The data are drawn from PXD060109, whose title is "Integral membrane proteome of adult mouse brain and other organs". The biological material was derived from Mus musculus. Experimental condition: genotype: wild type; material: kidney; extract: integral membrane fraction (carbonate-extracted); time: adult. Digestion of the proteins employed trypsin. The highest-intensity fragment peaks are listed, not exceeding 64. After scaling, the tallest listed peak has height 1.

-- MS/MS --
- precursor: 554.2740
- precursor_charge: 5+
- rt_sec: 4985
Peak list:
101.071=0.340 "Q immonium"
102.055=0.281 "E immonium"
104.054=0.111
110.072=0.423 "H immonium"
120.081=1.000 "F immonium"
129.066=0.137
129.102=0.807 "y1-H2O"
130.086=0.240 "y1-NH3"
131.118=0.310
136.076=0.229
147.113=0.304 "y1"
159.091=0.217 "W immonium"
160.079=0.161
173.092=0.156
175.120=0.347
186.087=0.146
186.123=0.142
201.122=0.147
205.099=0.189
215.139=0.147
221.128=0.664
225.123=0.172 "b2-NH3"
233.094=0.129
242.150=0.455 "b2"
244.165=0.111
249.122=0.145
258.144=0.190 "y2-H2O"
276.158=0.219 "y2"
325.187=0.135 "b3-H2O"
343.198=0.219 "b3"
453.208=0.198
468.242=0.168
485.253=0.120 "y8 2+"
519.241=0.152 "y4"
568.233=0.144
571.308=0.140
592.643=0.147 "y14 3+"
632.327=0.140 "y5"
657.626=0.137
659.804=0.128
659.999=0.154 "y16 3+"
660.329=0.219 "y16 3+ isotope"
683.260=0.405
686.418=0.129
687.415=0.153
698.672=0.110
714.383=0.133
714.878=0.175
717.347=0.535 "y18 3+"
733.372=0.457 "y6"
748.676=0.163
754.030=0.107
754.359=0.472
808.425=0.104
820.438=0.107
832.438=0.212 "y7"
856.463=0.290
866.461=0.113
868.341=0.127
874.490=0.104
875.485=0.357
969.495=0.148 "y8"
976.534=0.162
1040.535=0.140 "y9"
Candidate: IQTFQGDSDH[Carbamidomethyl]NWKIAHVTLNEEK 0.35; or IQTFQGDSDHNWK[Carbamidomethyl]IAHVTLNEEK 0.20; or IQTFQGDSD[Carbamidomethyl]HNWKIAHVTLNEEK 0.05; or IQTFQGD[Carbamidomethyl]SDHNWKIAHVTLNEEK 0.05
Positional isomers that this scan does not fully resolve.
Neutral mass: 2766.334 Da